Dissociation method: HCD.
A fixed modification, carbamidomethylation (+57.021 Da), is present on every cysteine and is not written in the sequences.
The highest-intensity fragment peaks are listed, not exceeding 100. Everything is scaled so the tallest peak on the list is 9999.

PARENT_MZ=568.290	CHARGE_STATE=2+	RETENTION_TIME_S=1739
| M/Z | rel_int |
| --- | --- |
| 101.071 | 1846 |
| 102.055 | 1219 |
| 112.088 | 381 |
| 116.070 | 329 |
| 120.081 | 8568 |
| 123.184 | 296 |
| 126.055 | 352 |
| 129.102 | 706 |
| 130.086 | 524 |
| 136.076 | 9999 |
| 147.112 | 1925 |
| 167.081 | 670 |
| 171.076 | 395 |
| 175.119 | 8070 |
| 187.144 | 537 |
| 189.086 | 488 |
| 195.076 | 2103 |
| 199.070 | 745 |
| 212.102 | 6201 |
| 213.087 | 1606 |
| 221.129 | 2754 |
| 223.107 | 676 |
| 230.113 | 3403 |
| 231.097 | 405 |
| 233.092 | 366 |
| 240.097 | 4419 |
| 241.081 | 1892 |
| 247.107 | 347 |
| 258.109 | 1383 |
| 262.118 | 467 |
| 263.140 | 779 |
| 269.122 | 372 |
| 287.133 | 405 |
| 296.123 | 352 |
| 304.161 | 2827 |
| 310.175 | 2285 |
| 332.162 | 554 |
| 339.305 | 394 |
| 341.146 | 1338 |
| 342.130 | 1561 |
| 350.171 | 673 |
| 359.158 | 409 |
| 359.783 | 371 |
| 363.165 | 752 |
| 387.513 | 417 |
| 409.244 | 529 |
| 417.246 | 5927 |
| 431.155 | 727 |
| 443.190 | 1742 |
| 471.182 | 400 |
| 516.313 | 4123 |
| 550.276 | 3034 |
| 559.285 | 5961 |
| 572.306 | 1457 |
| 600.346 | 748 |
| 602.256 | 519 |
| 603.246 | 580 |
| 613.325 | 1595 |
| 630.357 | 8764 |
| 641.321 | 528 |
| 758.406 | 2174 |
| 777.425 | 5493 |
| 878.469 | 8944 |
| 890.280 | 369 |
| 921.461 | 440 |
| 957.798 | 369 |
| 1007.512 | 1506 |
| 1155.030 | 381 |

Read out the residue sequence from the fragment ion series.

A neutral mass of 1134.565 Da follows from the precursor at m/z 568.290 with charge 2+.

From a start of water plus a proton (19.018), the y ions read from the C-terminal end:
y1 175.119: +156.101 = R
y2 304.161: +129.042 = E
y3 417.246: +113.085 = L/I
y4 516.313: +99.067 = V
y5 630.357: +114.044 = N
y6 777.425: +147.068 = F
y7 878.469: +101.044 = T
y8 1007.512: +129.043 = E
Last y ion to whole peptide (MH+): 128.06 = Q

The b ions, taken from the N-terminus, build up from a proton (1.007):
b2 258.109: +257.102 = a gap that could be A + W, or C(+57.02) + P, or E + Q
b3 359.158: +101.049 = T

It matches QETFNVIER, which is 1134.567 Da by calculation. The masses do not tell L from I, so that choice is not read from the ladders.

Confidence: secure, 99%
Peak labels: 878.469: y7, 630.357: y5, 120.081: imm(F), 175.119: y1, 559.285: p-H2O^2, 417.246: y3, 777.425: y6, 240.097: b2-H2O, 516.313: y4, 230.113: a2, 304.161: y2, 241.081: b2-NH3, 101.071: a1, 213.087: int. ET-H2O, 613.325: y5-NH3, 342.130: b3-NH3, 1007.512: y8, 258.109: b2, 341.146: b3-H2O, 102.055: imm(E), 363.165: int. TFN, 603.246: b5-NH3, 602.256: b5-H2O, 262.118: int. FN, 359.158: b3, 231.097: int. ET, 287.133: y2-NH3, 112.088: imm(R-NH3)